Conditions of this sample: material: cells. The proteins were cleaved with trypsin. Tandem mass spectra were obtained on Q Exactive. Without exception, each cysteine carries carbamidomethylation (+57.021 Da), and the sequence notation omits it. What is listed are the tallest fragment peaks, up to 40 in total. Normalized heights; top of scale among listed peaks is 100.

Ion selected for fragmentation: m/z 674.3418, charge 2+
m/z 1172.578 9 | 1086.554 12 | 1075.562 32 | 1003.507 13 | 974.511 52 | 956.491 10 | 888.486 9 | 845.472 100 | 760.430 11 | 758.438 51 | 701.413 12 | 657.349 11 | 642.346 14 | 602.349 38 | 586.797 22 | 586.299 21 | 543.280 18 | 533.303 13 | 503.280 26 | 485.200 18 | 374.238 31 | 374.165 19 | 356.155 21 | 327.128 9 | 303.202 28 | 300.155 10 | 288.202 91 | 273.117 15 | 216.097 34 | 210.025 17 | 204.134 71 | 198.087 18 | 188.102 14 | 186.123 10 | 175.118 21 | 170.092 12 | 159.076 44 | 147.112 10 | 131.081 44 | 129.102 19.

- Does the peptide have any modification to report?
  Modifications to report: none.

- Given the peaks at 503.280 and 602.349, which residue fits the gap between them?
  Gap of 99.069 observed, consistent with residue mass 99.068 for valine (V).

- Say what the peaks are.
  y1-H2O+ 129.102, a2+ 131.081, y1+ 147.112, b2+ 159.076, y2-H2O+ 186.123, internal NT-CO 188.102, internal NT-H2O 198.087, y2+ 204.134, internal NT 216.097, b3+ 273.117, internal VEA 300.155, y3+ 303.202, b4-H2O+ 356.155, b4+ 374.165, y4+ 374.238, b5-H2O+ 485.200, y5+ 503.280, y12-H2O++ 586.299, y12-NH3++ 586.797, y6+ 602.349, y7+ 701.413, y8+ 758.438, y9+ 845.472, y10-H2O+ 956.491, y10+ 974.511, y11+ 1075.562, y12-NH3+ 1172.578

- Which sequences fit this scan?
  1. SANTESGVVEAVGK | secure

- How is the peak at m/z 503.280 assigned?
  The ion y5+ accounts for m/z 503.280: the last 5 residues (EAVGK), charge 1+.

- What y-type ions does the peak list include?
  y1, y2, y3, y4, y5, y6, y7, y8, y9, y10 and y11.

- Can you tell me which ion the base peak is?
  Ion: y9+. m/z: 845.472. Corresponds to the last 9 residues (SGVVEAVGK), charge 1+.